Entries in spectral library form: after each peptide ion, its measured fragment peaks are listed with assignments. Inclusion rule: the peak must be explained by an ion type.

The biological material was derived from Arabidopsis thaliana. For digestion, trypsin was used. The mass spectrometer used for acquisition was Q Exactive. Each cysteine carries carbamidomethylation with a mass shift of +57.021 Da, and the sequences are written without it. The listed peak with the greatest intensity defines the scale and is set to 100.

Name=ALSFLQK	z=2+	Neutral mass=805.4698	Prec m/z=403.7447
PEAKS
[120.082,23] = immonium F|[129.103,26] = y1-18|[130.087,15] = y1-17|[147.114,22] = y1|[157.135,100] = a2|[173.130,5] = internal-LS-28|
[183.114,1] = internal-LS-18|[185.130,22] = b2|[201.125,6] = internal-LS|[207.114,21] = internal-SF-28|[233.167,4] = internal-FL-28|[235.109,31] = internal-SF|
[242.151,17] = internal-LQ|[254.151,1] = b3-18|[257.162,19] = y2-18|[258.146,28] = y2-17|[261.161,3] = internal-FL|[275.173,18] = y2|
[303.174,2] = y5-17^2+|[330.182,5] = internal-LSF-18|[348.194,17] = internal-LSF|[388.257,20] = y3|[476.253,3] = internal-SFLQ|[535.329,10] = y4|
[604.346,3] = y5-18|[605.336,5] = y5-17|[622.359,64] = y5|[717.433,2] = y6-18|[735.445,5] = y6
Match probability: 99%